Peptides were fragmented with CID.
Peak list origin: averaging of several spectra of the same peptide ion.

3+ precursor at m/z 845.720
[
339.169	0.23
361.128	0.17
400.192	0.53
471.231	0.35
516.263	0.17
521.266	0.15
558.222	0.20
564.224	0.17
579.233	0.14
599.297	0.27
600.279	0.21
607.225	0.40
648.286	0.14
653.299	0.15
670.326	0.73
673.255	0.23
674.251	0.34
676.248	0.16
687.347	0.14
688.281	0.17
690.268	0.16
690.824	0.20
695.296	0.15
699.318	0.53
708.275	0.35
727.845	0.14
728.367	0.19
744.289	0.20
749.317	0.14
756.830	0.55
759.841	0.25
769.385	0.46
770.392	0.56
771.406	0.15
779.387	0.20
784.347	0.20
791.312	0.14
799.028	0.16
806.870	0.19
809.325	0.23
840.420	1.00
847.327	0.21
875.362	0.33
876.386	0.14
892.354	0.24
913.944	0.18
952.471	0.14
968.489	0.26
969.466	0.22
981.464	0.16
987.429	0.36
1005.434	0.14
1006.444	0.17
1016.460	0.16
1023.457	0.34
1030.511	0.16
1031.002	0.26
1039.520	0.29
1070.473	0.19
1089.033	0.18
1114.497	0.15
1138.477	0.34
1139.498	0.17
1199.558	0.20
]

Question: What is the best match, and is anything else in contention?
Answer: AEYGDATTTIDPTC(cam)AQAVAQAFPH
Chance of being right: 0.99
Competing matches: none

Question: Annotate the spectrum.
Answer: 400.192 -> y3, 471.231 -> y4, 558.222 -> PTC(cam)AQ internal, 579.233 -> a6, 599.297 -> y5, 600.279 -> y11(2+), 607.225 -> b6, 653.299 -> y6-NH3, 670.326 -> y6, 690.268 -> b7-H2O, 690.824 -> y13-NH3(2+), 699.318 -> y13(2+), 708.275 -> b7, 756.830 -> y14(2+), 769.385 -> y7, 791.312 -> b8-H2O, 809.325 -> b8, 840.420 -> y8, 892.354 -> b9-H2O, 968.489 -> y9, 1005.434 -> b10-H2O, 1006.444 -> b10-H2O M+1, 1023.457 -> b10, 1039.520 -> y10, 1138.477 -> b11, 1139.498 -> b11 M+1, 1199.558 -> y11

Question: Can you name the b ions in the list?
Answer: b6, b7, b8, b10 and b11.

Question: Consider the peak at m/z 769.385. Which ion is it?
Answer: The signal at m/z 769.385 is annotated y7: the last 7 residues (VAQAFPH), charge 1+.

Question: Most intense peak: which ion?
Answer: m/z 840.420 = y8; the last 8 residues (AVAQAFPH), charge 1+.